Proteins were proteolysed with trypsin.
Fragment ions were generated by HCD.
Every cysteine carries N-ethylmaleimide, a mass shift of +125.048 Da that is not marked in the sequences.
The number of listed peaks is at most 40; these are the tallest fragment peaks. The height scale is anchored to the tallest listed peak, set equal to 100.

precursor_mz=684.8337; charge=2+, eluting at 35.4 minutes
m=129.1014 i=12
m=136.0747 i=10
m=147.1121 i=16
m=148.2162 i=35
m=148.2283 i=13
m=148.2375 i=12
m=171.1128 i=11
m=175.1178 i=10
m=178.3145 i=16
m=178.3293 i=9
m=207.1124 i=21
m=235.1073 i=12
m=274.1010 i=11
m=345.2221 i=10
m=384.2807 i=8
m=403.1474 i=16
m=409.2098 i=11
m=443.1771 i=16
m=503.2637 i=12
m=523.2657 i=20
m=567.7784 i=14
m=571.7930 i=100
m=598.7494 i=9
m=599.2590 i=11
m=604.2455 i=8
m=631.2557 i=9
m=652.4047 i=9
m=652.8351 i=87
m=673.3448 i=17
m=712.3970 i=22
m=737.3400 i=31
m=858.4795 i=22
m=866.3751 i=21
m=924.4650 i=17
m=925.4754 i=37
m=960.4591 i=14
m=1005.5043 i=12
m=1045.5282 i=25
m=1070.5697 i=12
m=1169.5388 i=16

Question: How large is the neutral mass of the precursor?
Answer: 1367.653 Da, i.e. (m/z − 1.00728) × 2.

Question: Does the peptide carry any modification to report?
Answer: Yes. Modification(s): oxidation on M4.

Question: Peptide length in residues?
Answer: It has 11 residues.

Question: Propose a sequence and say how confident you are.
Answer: AYEM(ox)PRPVFDK
Conf.: very high
Not ruled out: none

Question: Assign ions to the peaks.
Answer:
| m/z | ion |
|---|---|
| 147.1121 | y1 |
| 409.2098 | y3 |
| 858.4795 | y7 |
| 1005.5043 | y8 |
| 503.2637 | y8++ |
| 567.7784 | y9++ |
| 235.1073 | b2 |
| 960.4591 | b8 |
| 129.1014 | y1-H2O |
| 207.1124 | a2 |
| 652.8351 | precursor-CH4SO++ |
| 136.0747 | immonium Y |

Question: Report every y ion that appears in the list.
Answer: y1, y3, y7, y8 and y9.

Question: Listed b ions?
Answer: b2 and b8.